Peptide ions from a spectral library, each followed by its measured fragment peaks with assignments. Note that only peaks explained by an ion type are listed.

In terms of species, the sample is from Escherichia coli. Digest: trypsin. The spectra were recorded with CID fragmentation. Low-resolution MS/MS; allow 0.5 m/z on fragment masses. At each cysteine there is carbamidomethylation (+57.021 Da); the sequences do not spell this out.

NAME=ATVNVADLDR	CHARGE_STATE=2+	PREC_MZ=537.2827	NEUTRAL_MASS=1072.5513
m/z | интенсивность | отнесение
254.11 | 71 | b3-H2O
386.08 | 81 | b4
403.13 | 82 | y3
451.18 | 176 | y8²⁺
467.15 | 164 | b5-H2O
468.11 | 217 | b5-NH3
485.18 | 292 | b5
486.22 | 77 | b5+i
518.18 | 263 | y4
528.01 | 617 | precursor-H2O²⁺
589.19 | 1000 | y5
590.19 | 227 | y5+i
688.23 | 162 | y6
802.29 | 332 | y7
803.27 | 104 | y7+i
901.34 | 142 | y8
END
Posterior probability: 99%